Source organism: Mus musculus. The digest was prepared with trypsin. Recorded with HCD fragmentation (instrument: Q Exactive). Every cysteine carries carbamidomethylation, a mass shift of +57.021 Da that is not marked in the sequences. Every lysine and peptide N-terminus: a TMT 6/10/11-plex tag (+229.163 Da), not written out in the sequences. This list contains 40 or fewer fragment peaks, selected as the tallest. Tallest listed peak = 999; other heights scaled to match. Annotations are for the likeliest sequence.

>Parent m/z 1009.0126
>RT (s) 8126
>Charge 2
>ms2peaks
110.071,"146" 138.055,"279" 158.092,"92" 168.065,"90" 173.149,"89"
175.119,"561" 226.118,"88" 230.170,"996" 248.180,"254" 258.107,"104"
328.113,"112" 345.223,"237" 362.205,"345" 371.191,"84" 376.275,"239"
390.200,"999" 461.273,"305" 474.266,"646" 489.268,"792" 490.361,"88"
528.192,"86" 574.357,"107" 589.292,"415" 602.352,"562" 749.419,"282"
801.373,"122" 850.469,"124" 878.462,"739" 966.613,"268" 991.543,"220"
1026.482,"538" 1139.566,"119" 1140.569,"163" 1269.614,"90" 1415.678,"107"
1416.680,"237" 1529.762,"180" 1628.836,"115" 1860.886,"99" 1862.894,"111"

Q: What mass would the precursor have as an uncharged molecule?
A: 2016.011 Da, which is the difference m/z − 1.00728 multiplied by 2.

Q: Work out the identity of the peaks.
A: 175.119 = y1, 345.223 = y3, 474.266 = y4, 589.292 = y5, 801.373 = y7, 1026.482 = y10, 1139.566 = y11, 1415.678 = y13, 390.200 = b1, 489.268 = b2, 602.352 = b3, 749.419 = b4, 878.462 = b5, 991.543 = b6, 158.092 = y1-17, 362.205 = a1, 461.273 = a2, 574.357 = a3, 850.469 = a5, 226.118 = int. PGA, 328.113 = int. PDD, 528.192 = int. PDDEA, 230.170 = whole tag, 1140.569 = y11 isotope

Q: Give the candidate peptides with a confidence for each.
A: CVIFEIPGAPDDEAVR
Estimated probability: 0.99

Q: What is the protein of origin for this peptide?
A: Splicing factor 45 (Rbm17, Q8JZX4), residues 343 to 358.

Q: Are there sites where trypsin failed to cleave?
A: Zero.